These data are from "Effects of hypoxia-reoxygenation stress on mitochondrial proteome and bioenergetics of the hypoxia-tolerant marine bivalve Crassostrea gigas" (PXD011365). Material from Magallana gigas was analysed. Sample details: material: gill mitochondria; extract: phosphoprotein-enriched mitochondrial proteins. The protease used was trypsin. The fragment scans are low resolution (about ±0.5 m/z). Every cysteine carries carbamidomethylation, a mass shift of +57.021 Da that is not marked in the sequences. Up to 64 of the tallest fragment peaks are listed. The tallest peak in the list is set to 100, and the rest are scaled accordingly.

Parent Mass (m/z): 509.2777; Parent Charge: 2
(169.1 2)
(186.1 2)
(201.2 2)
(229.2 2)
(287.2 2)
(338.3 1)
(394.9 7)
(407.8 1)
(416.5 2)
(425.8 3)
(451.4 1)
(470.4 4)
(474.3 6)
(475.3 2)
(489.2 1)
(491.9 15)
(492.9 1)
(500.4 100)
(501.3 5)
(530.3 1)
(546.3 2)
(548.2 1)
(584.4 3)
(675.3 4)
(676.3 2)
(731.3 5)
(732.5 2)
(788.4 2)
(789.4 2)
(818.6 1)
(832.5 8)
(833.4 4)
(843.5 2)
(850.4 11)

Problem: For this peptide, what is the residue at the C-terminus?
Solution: Residue: arginine (R).

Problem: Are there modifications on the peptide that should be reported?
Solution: No, none to report.

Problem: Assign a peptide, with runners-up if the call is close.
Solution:
1) GQTFNPVVR (confident)

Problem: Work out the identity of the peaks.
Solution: y4 (470.4), parent-H2O²⁺ (500.4), b5 (548.2), y5 (584.4), y6 (731.3), y6 M+1 (732.5), y7 (832.5), y7 M+1 (833.4), b8 (843.5)

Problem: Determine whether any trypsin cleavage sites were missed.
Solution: None.

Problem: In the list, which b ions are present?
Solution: b5 and b8.